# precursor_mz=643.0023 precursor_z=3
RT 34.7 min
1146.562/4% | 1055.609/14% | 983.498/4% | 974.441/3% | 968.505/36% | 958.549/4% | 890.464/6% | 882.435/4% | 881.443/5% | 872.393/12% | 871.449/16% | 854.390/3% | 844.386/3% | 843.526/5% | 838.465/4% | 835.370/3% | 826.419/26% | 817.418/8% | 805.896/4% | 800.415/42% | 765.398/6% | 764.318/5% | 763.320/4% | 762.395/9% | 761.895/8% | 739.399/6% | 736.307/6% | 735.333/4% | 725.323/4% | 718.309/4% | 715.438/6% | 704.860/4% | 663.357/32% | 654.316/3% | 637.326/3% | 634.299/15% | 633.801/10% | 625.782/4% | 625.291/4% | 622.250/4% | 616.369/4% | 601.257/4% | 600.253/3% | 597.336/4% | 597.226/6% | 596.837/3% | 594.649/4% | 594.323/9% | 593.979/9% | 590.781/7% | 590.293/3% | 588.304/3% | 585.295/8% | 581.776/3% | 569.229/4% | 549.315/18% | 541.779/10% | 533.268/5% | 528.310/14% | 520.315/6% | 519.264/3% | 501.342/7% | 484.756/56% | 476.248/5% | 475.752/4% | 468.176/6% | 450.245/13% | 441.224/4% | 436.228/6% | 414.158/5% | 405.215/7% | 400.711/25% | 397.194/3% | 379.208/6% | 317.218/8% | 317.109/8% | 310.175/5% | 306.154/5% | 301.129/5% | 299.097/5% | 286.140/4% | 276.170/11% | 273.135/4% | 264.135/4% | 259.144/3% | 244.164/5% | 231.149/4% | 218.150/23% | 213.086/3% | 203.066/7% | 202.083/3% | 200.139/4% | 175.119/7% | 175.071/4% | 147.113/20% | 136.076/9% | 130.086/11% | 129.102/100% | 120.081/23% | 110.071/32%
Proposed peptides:
* FKENSEHPDKVDALVAK (99%)
Molecular formula: C85H135N23O28
Calculated mass: 1925.9847 Da
Intensity explained: 44%
Bond coverage: 14 of 16
Protein: 12 kDa hemolymph protein b (Q7YWD7)
Protein positions: 86-102
Taxon: Tenebrio molitor
Precursor neutral mass: 1925.985 Da
Residues whose order the peaks leave open: S5-E6, A13-L14
Peak assignments:
  147.11 y1
  218.15 y2
  317.22 y3
  501.34 y5
  616.37 y6
  715.44 y7
  843.53 y8
  958.55 y9
  1055.61 y10
  528.31 y10^2+
  596.84 y11^2+
  761.90 y14^2+
  826.42 y15^2+
  890.46 y16^2+
  593.98 y16^3+
  276.17 b2
  405.22 b3
  519.26 b4
  735.33 b6
  872.39 b7
  805.90 b14^2+
  129.10 y1-H2O
  130.09 y1-NH3
  200.14 y2-H2O
  817.42 y15-H2O^2+
  259.14 b2-NH3
  718.31 b6-NH3
  854.39 b7-H2O
  882.44 b16-NH3^2+
  637.33 parent-NH3^3+
  286.14 internal VDA
  110.07 imm H
  120.08 imm F
  597.34 y11^2+ 13C
  762.40 y14^2+ 13C

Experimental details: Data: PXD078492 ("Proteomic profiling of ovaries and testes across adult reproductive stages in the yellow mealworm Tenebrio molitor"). The sample was sourced from Tenebrio molitor. Sample details: material: ovary; time: 1 days post-eclosion. The sample was digested using trypsin. How were the spectra acquired? On Q Exactive HF, using HCD.